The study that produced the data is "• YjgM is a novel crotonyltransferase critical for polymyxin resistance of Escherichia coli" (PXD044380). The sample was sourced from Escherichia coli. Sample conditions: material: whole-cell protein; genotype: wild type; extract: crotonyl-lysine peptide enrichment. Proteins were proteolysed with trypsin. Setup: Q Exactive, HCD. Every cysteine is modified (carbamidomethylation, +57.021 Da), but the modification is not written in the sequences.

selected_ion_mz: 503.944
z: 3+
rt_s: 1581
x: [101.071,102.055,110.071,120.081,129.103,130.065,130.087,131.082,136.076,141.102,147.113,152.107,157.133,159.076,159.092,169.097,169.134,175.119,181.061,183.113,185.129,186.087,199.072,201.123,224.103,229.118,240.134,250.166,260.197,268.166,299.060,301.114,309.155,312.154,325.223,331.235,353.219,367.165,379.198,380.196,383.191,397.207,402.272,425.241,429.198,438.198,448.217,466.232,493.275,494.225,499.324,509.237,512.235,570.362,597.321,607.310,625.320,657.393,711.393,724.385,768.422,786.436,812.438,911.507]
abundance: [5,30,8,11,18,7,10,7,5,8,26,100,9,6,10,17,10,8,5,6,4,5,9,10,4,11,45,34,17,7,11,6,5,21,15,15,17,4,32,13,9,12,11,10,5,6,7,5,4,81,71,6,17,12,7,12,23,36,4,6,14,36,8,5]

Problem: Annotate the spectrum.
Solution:
y1 +K 147.113
y2 +L 260.197
y3 +A 331.235
y4 +A 402.272
y5 +P 499.324
y5++ 250.166
y6 +A 570.362
y7 +S 657.393
y8 +E 786.436
b3 +EAK[Crotonyl] 397.207
b4 +D 512.235
b5 +L 625.320
b6 +V 724.385
y1-H2O 129.103
y1-NH3 130.087
y8-H2O 768.422
b3-H2O 379.198
b4-H2O 494.225
b5-H2O 607.310
a1 102.055
a5 597.321
internal SA-CO 131.082
internal AP-CO 141.102
internal AL-CO 157.133
internal SA 159.076
internal AP 169.097
internal AL 185.129
internal DL-CO 201.123
internal DL 229.118
internal APA 240.134
internal AK[Crotonyl] 268.166
internal K[Crotonyl]D 312.154
internal PAAL 353.219
internal AK[Crotonyl]D 383.191
internal K[Crotonyl]DL 425.241

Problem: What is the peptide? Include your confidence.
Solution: EAK[Crotonyl]DLVESAPAALK (prob. 0.99)

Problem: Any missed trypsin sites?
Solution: No.

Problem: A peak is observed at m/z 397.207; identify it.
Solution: m/z 397.207 = b3; the first 3 residues (EAK), charge 1+.

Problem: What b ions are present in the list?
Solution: b3, b4, b5 and b6.